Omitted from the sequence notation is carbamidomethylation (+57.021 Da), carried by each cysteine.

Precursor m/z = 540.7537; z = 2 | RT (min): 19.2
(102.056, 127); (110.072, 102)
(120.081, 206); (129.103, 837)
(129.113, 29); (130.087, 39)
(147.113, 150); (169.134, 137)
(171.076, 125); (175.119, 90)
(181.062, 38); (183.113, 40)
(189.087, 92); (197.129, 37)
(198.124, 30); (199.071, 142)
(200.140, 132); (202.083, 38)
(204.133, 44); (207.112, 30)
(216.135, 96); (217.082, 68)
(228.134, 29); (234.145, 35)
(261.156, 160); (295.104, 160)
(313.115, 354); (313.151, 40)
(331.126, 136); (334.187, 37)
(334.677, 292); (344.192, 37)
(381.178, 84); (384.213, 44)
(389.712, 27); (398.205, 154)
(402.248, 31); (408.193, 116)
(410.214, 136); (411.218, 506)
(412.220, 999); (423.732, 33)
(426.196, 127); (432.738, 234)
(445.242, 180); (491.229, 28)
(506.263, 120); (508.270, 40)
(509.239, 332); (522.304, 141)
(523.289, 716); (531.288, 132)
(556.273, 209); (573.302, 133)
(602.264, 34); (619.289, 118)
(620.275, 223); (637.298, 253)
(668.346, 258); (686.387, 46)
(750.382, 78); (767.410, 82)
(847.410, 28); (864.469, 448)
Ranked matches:
1. ESNIQTM[Oxidation]GGK [confident]
Mods: oxidation on M7 | Molecular formula: C42H73N13O18S | Calculated monoisotopic mass: 1079.4917 Da | Backbone bonds with an ion: 8 of 9 | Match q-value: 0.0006 | Source protein: Gastrotropin (FABP6, P51161) | Location: 69-78 | Protein's organism: Homo sapiens | Measured neutral mass: 1079.493 Da | Order taken from the database: E1-S2
Fragment assignments:
(102.056, 127) = a1; (110.072, 102) = ?
(120.081, 206) = ?; (129.103, 837) = y1-H2O
(129.113, 29) = ?; (130.087, 39) = y1-NH3
(147.113, 150) = y1; (169.134, 137) = ?
(171.076, 125) = ?; (175.119, 90) = ?
(181.062, 38) = ?; (183.113, 40) = ?
(189.087, 92) = a2; (197.129, 37) = ?
(198.124, 30) = ?; (199.071, 142) = b2-H2O
(200.140, 132) = ?; (202.083, 38) = ?
(204.133, 44) = y2; (207.112, 30) = ?
(216.135, 96) = ?; (217.082, 68) = b2
(228.134, 29) = ?; (234.145, 35) = ?
(261.156, 160) = y3; (295.104, 160) = ?
(313.115, 354) = b3-H2O; (313.151, 40) = ?
(331.126, 136) = b3; (334.187, 37) = ?
(334.677, 292) = ?; (344.192, 37) = y4-CH4SO
(381.178, 84) = ?; (384.213, 44) = ?
(389.712, 27) = ?; (398.205, 154) = ?
(402.248, 31) = ?; (408.193, 116) = y4
(410.214, 136) = ?; (411.218, 506) = ?
(412.220, 999) = ?; (423.732, 33) = ?
(426.196, 127) = b4-H2O; (432.738, 234) = ?
(445.242, 180) = y5-CH4SO; (491.229, 28) = y5-H2O
(506.263, 120) = ?; (508.270, 40) = ?
(509.239, 332) = y5; (522.304, 141) = ?
(523.289, 716) = ?; (531.288, 132) = ?
(556.273, 209) = ?; (573.302, 133) = y6-CH4SO
(602.264, 34) = ?; (619.289, 118) = y6-H2O
(620.275, 223) = y6-NH3; (637.298, 253) = y6
(668.346, 258) = ?; (686.387, 46) = y7-CH4SO
(750.382, 78) = y7; (767.410, 82) = ?
(847.410, 28) = ?; (864.469, 448) = ?

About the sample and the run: The sample was sourced from Homo sapiens. The sample: run type: fraction series; material: kidney cortex biopsy, pooled; fraction: gel slice 23. Proteolytic enzyme: trypsin. The mass spectrometer was Q Exactive HF.